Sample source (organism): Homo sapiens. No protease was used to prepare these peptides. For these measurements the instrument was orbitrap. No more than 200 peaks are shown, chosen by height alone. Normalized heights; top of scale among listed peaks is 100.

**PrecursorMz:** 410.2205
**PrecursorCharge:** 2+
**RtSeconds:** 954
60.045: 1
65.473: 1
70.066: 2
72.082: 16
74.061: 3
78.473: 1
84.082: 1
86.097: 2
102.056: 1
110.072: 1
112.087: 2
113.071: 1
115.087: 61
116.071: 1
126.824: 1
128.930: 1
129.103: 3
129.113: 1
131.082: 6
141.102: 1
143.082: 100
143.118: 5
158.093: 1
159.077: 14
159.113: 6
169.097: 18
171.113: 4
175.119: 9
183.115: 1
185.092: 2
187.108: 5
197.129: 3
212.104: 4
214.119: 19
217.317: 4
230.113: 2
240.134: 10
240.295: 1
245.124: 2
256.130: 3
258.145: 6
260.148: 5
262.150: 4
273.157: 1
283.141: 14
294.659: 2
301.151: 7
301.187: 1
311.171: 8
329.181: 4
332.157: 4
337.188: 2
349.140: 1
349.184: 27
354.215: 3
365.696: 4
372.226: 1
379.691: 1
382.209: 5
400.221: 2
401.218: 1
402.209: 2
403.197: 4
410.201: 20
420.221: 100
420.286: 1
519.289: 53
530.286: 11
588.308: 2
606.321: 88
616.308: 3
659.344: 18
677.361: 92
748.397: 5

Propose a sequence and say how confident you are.
AAASVASSR, secure, 99%

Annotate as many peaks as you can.
60.045 = immonium S, 72.082 = immonium V, 112.087 = immonium R-NH3, 115.087 = a2+, 129.113 = immonium R, 131.082 = int. AS-CO, 143.082 = b2+, 143.118 = int. VA-CO, 158.093 = y1-NH3+, 159.077 = int. AS, 159.113 = int. SV-CO, 169.097 = int. SV-H2O, 171.113 = int. VA, 175.119 = y1+, 187.108 = int. SV, 212.104 = int. AAS-H2O, 214.119 = b3+, 230.113 = int. AAS, 240.134 = int. ASV-H2O, 245.124 = y2-NH3+, 258.145 = int. ASV, 260.148 = y5++, 262.150 = y2+, 273.157 = a4+, 283.141 = b4-H2O+, 294.659 = y6-H2O++, 301.151 = b4+, 329.181 = int. AASV, 332.157 = y3-NH3+, 349.184 = y3+, 365.696 = y8-H2O++, 372.226 = a5+, 382.209 = b5-H2O+, 400.221 = b5+, 401.218 = precursor-H2O++, 402.209 = y4-H2O+, 403.197 = y4-NH3+, 420.221 = y4+, 519.289 = y5+, 588.308 = y6-H2O+, 606.321 = y6+, 659.344 = y7-H2O+, 677.361 = y7+, 748.397 = y8+

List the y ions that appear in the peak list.
y1, y2, y3, y4, y5, y6, y7 and y8.

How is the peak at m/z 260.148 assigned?
Peak m/z 260.148 -> y5++: the last 5 residues (VASSR), charge 2+.

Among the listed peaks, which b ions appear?
b2, b3, b4 and b5.